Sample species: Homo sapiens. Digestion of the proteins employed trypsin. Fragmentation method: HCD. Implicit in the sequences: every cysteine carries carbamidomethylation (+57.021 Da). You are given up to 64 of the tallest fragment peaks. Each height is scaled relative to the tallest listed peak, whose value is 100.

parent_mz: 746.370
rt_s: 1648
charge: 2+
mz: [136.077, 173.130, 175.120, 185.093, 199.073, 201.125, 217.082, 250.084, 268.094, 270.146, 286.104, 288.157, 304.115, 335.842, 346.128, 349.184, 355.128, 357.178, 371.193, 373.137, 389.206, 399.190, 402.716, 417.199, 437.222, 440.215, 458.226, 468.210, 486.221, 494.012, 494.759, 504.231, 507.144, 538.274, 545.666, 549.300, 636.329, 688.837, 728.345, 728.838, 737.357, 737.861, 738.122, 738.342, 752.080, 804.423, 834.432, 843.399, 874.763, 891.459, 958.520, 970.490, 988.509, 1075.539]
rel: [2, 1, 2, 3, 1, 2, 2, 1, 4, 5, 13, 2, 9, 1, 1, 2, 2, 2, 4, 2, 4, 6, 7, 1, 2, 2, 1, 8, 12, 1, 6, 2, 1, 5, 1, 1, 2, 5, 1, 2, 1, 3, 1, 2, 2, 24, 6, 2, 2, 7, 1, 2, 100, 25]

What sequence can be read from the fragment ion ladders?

The precursor, m/z 746.370 with charge state 2+, has neutral mass 1490.725 Da.

Starting from water plus a proton (19.018), the y series reads from the C-terminus:
y1 175.120: +156.102 = R
y3 349.184: +174.064 = a mass that would fit S + S
y5 549.300: +200.116 = a gap, perhaps L/I + S, or T + V
y6 636.329: +87.029 = S
y8 804.423: +168.094 = a gap, perhaps A + P
y9 891.459: +87.036 = S
y10 988.509: +97.050 = P
y11 1075.539: +87.030 = S
Spacing between the final y ion and MH+: 416.19 = an unresolved gap

b series, N-terminal residue first, counted from a proton (1.007):
b2 217.082: +216.075 = a gap, perhaps D + T, or E + S
b3 304.115: +87.033 = S
b4 417.199: +113.084 = L/I
b5 504.231: +87.032 = S

Putting the steps together: (216.075 Da)SLSPS(168.094 Da)S(200.116 Da)(174.064 Da)R. This is not a full sequence. Mass does not tell L from I, so L stands for either.

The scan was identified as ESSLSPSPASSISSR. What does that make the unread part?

- ES: calculated 216.075, observed 216.075
- PA: calculated 168.090, observed 168.094
- SI: calculated 200.116, observed 200.116
- SS: calculated 174.064, observed 174.064
Calculated mass 1490.721 Da; observed 1490.725 Da.

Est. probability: 99%
Labelled peaks: 175.120 = y1+, 349.184 = y3+, 549.300 = y5+, 636.329 = y6+, 804.423 = y8+, 402.716 = y8++, 891.459 = y9+, 988.509 = y10+, 494.759 = y10++, 1075.539 = y11+, 538.274 = y11++, 217.082 = b2+, 304.115 = b3+, 417.199 = b4+, 504.231 = b5+, 437.222 = y9-H2O++, 970.490 = y10-H2O+, 199.073 = b2-H2O+, 286.104 = b3-H2O+, 399.190 = b4-H2O+, 486.221 = b5-H2O+, 389.206 = a4+, 737.861 = precursor-NH3++, 173.130 = SL-CO internal, 185.093 = SP internal, 201.125 = SL internal, 270.146 = SSL-H2O internal, 288.157 = SSL internal, 440.215 = PSPAS internal